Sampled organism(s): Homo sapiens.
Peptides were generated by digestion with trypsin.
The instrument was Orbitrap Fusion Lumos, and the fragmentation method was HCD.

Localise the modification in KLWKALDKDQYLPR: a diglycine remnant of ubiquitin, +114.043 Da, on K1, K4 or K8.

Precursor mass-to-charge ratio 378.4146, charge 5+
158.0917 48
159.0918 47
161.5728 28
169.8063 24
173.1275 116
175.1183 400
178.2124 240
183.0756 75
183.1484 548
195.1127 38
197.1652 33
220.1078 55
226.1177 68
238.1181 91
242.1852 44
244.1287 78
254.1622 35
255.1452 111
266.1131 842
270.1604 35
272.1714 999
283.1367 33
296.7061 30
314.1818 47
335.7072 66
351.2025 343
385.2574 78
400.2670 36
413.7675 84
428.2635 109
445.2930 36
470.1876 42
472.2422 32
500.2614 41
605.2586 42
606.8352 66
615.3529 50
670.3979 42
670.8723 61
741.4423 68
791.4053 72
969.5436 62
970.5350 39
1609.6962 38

Checked against b2 at 242.1852 and b3 at 428.2635: K4 fits, no fit for K1. Supporting ion data: b4++ at 335.7072, b5 at 741.4423 and b7 at 969.5436. Fit: K4, not K8. K4 bears the modification, and the peptide is KLWK[GG]ALDKDQYLPR.

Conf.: confident, 98%
Matched peaks: 158.0917 y1-NH3; 159.0918 imm W; 175.1183 y1; 242.1852 b2; 244.1287 int DK; 254.1622 y2-H2O; 255.1452 y2-NH3; 272.1714 y2; 314.1818 int K[GG]A; 335.7072 b4++; 385.2574 y3; 400.2670 a3; 428.2635 b3; 472.2422 int LDKD; 500.2614 int WK[GG]A; 606.8352 b9++; 670.3979 b4; 670.8723 b10++; 741.4423 b5; 791.4053 y6; 969.5436 b7